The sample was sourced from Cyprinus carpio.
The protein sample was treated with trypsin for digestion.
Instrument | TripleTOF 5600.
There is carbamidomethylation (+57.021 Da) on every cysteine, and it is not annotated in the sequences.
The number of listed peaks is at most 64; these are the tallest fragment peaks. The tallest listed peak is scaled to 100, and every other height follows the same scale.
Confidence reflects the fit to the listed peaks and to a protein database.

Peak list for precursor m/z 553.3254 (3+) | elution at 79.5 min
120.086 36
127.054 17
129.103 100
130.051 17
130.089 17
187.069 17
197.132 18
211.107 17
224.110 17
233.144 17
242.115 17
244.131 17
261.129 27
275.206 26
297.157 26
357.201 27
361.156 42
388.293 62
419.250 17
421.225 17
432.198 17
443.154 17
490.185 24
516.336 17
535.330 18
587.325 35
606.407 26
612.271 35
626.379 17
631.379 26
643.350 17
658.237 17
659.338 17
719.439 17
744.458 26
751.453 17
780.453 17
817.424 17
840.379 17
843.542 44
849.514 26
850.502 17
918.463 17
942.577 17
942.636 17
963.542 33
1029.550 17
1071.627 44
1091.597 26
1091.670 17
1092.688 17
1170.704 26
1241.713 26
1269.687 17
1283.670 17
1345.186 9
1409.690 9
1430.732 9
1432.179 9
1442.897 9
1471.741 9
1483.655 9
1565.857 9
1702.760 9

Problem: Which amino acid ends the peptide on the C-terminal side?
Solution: Lysine, i.e. K.

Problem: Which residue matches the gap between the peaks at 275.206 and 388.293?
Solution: Between the peaks lies a gap of 113.087, matching leucine or isoleucine (L/I), for which the residue mass is 113.084.

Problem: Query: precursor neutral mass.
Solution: 1656.954 Da, from (m/z − 1.00728) × 3.

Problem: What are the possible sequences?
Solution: GVM[Oxidation]LAVEVVINELKK
How sure: 0.99

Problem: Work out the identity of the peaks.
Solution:
129.10  a2
130.09  y1-NH3
275.21  y2
388.29  y3
587.33  b6
631.38  y5
744.46  y6
843.54  y7
850.50  b9-CH4SO
1071.63  y9
1170.70  y10

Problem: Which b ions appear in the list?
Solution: b6.

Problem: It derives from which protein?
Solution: 60 kDa heat shock protein, mitochondrial (A0A8C1Z3U8), residues 143 to 157; it is shared, with other genes numbering 5.

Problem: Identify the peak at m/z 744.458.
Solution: The ion observed at m/z 744.458 is y6. It represents the last 6 residues (INELKK), charge 1+.